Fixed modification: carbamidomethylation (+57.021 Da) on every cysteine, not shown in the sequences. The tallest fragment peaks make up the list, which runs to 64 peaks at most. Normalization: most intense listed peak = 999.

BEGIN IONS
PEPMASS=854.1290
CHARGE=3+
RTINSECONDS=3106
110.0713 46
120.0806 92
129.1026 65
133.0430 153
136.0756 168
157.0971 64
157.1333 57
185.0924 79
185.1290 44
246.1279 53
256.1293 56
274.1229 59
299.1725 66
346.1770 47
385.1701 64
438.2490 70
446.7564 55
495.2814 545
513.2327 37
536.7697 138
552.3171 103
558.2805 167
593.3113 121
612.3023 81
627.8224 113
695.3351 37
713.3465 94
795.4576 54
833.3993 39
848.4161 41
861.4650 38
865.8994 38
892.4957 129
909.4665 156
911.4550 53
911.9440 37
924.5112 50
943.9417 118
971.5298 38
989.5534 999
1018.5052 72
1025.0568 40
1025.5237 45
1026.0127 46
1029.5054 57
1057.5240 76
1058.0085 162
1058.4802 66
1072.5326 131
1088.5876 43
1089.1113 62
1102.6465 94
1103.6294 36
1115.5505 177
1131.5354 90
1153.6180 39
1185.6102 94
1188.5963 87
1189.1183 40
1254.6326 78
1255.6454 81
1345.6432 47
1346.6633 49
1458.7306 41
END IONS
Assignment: SPAEGAVTPVYLCLLPPGATKPHGK (confidence 0.95)
Molecular formula: C116H186N30O33S
Theoretical neutral mass: 2559.3519 Da
Error: +5.2 ppm
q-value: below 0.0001
Precursor neutral mass: 2559.365 Da
Order not fixed by the main ion series: S1-P2, G5-A6, P9-V10, G18-K21, P22-K25
Interpreted peaks:
110.07 → imm H
129.10 → y1-H2O+
133.04 → imm C(cam)
136.08 → imm Y
157.10 → a2+
185.09 → b2+
246.13 → internal-LC-CO
256.13 → b3+
274.12 → internal-LC
385.17 → b4+
438.25 → y4+
446.76 → y9++
495.28 → y10++
513.23 → b6+
552.32 → internal-PPGATK
612.30 → b7+
695.34 → b8-H2O+
713.35 → b8+
795.46 → y8+
892.50 → y9+
909.47 → b10+
924.51 → y17++
971.53 → y10-H2O+
989.55 → y10+
1072.53 → b11+
1088.59 → y21++
1102.65 → y11+
1185.61 → b12+
1345.64 → b13+
1458.73 → b14+

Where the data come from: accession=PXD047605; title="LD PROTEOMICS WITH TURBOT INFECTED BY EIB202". The sample was obtained from Scophthalmus maximus. Conditions of this sample: material: liver lipid droplets; time: 48 hours post-injection; treatment: PBS injection (control). enzyme=trypsin. Fragment spectra were generated by HCD and measured on Q Exactive HF.